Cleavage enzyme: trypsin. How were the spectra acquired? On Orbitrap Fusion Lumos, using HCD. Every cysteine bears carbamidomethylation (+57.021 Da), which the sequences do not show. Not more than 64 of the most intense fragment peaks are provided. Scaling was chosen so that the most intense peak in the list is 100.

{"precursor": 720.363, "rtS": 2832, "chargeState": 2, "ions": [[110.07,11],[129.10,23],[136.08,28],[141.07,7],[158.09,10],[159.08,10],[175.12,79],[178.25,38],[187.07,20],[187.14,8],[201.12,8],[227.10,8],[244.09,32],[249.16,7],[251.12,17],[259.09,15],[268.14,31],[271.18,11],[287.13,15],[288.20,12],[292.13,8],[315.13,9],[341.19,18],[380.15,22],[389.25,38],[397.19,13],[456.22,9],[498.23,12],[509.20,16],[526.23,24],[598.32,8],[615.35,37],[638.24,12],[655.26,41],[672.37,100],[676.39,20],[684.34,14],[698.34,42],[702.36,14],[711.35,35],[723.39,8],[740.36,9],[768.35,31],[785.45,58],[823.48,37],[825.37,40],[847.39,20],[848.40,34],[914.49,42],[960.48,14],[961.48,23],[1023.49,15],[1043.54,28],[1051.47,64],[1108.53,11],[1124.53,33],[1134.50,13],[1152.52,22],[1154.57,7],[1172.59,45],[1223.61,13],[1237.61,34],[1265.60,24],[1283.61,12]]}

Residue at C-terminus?
R, that is, arginine.

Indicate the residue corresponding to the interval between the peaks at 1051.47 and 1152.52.
The spacing comes out at 101.05. That corresponds to threonine (T), residue mass 101.05.

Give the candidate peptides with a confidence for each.
(pyro)-QREEELGPETLR
Certainty: 99%

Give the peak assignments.
158.09 y1-17 | 175.12 y1 | 227.10 PE internal | 251.12 b2-17 | 259.09 EE internal | 268.14 b2 | 271.18 y2-17 | 288.20 y2 | 380.15 b3-17 | 389.25 y3 | 397.19 b3 | 498.23 a4 | 509.20 b4-17 | 526.23 b4 | 598.32 y5-17 | 615.35 y5 | 638.24 b5-17 | 672.37 y6 | 711.35 p-18^2 | 740.36 a6 | 768.35 b6 | 785.45 y7 | 825.37 b7 | 914.49 y8 | 1043.54 y9 | 1051.47 b9 | 1134.50 b10-18 | 1152.52 b10 | 1154.57 y10-18 | 1172.59 y10 | 1237.61 a11 | 1265.60 b11
Likely interfering peptide: GEGAYLYDIDGHK [z=2] - 187.07 b2 | 244.09 b3 | 315.13 b4 | 341.19 y3 | 456.22 y4 | 684.34 y6 | 847.39 y7 | 960.48 y8